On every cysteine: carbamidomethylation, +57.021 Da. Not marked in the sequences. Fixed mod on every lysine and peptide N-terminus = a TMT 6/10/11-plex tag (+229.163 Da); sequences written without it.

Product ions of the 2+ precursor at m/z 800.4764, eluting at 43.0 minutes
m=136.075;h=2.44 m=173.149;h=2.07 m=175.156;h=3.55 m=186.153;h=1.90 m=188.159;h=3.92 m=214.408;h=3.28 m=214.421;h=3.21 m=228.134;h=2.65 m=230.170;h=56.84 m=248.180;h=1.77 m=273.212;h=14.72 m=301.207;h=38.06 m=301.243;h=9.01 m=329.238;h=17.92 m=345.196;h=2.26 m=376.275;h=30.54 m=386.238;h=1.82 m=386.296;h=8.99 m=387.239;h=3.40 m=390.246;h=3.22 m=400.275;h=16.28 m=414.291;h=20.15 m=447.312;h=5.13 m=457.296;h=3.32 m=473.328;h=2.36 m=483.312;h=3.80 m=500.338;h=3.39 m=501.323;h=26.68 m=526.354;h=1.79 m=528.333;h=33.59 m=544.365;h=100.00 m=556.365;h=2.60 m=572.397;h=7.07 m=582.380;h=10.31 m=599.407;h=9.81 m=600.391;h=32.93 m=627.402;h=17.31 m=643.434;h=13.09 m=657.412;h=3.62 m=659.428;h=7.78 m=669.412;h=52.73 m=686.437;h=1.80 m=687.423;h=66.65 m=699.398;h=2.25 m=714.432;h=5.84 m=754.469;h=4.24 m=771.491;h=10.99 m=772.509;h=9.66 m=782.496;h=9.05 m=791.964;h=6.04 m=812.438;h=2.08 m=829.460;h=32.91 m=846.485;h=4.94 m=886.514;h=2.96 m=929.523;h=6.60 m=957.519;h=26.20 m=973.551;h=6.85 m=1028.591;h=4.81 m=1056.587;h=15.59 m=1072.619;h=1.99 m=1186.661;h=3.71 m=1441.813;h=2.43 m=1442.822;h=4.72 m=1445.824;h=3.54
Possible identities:
1. AINVSDQVPAK - high, 99%
Modifications: only the fixed ones
Elemental formula: C65[13C]8H124N16[15N]2O21
Annotated peaks:
m=136.075;h=2.44(unknown) m=173.149;h=2.07(unknown) m=175.156;h=3.55(unknown) m=186.153;h=1.90(unknown) m=188.159;h=3.92(unknown) m=214.408;h=3.28(unknown) m=214.421;h=3.21(unknown) m=228.134;h=2.65(int(IN)) m=230.170;h=56.84(tag ion) m=248.180;h=1.77(unknown) m=273.212;h=14.72(a1) m=301.207;h=38.06(b1) m=301.243;h=9.01(unknown) m=329.238;h=17.92(unknown) m=345.196;h=2.26(unknown) m=376.275;h=30.54(y1) m=386.238;h=1.82(unknown) m=386.296;h=8.99(a2) m=387.239;h=3.40(unknown) m=390.246;h=3.22(unknown) m=400.275;h=16.28(unknown) m=414.291;h=20.15(b2) m=447.312;h=5.13(y2) m=457.296;h=3.32(unknown) m=473.328;h=2.36(unknown) m=483.312;h=3.80(unknown) m=500.338;h=3.39(a3) m=501.323;h=26.68(unknown) m=526.354;h=1.79(y3-H2O) m=528.333;h=33.59(b3) m=544.365;h=100.00(y3) m=556.365;h=2.60(unknown) m=572.397;h=7.07(unknown) m=582.380;h=10.31(unknown) m=599.407;h=9.81(a4) m=600.391;h=32.93(unknown) m=627.402;h=17.31(b4) m=643.434;h=13.09(y4) m=657.412;h=3.62(unknown) m=659.428;h=7.78(unknown) m=669.412;h=52.73(unknown) m=686.437;h=1.80(a5) m=687.423;h=66.65(unknown) m=699.398;h=2.25(unknown) m=714.432;h=5.84(b5) m=754.469;h=4.24(y5-NH3) m=771.491;h=10.99(y5) m=772.509;h=9.66(unknown) m=782.496;h=9.05(unknown) m=791.964;h=6.04(p-NH3(2+)) m=812.438;h=2.08(b6-NH3) m=829.460;h=32.91(b6) m=846.485;h=4.94(unknown) m=886.514;h=2.96(y6) m=929.523;h=6.60(a7) m=957.519;h=26.20(b7) m=973.551;h=6.85(y7) m=1028.591;h=4.81(a8) m=1056.587;h=15.59(b8) m=1072.619;h=1.99(y8) m=1186.661;h=3.71(y9) m=1441.813;h=2.43(unknown) m=1442.822;h=4.72(unknown) m=1445.824;h=3.54(unknown)

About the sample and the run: Peptides were generated by digestion with trypsin.